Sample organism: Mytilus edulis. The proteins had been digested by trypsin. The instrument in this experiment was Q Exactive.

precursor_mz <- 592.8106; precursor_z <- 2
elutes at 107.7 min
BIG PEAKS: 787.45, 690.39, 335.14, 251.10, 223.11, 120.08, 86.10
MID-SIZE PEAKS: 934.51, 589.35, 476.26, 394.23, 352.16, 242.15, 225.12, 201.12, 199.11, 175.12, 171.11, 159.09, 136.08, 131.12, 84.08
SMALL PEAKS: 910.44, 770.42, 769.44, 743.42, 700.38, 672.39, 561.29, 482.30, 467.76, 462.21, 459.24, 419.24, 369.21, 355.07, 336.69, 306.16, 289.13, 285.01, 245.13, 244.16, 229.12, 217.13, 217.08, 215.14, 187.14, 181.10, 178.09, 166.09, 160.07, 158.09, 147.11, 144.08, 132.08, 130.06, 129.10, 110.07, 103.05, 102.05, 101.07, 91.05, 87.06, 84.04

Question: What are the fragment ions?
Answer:
  86.10 L/I immonium
  120.08 F immonium
  136.08 Y immonium
  158.09 y1-NH3
  171.11 internal LG
  175.12 y1
  181.10 internal PT-H2O
  187.14 internal TL-CO
  199.11 internal PT
  215.14 internal TL
  217.13 internal FP-CO
  223.11 a2
  245.13 internal FP
  251.10 b2
  289.13 y2-NH3
  306.16 y2
  336.69 y6-H2O^2
  369.21 internal PTLG
  394.23 y7^2
  419.24 y3
  459.24 y4-NH3
  467.76 y8^2
  476.26 y4
  482.30 internal PTLGL
  589.35 y5
  672.39 y6-H2O
  690.39 y6
  769.44 y7-H2O
  770.42 y7-NH3
  787.45 y7
  934.51 y8

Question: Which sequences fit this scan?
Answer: SYFPTLGLMR (very high, 99%)

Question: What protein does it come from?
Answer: Cytochrome b-c1 complex subunit 7 (C3S6, B6CMN2), residues 19 to 28.

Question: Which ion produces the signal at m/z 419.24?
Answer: That peak, m/z 419.24, is y3: the last 3 residues (LMR), charge 1+.

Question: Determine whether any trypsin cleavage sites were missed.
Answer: No missed sites.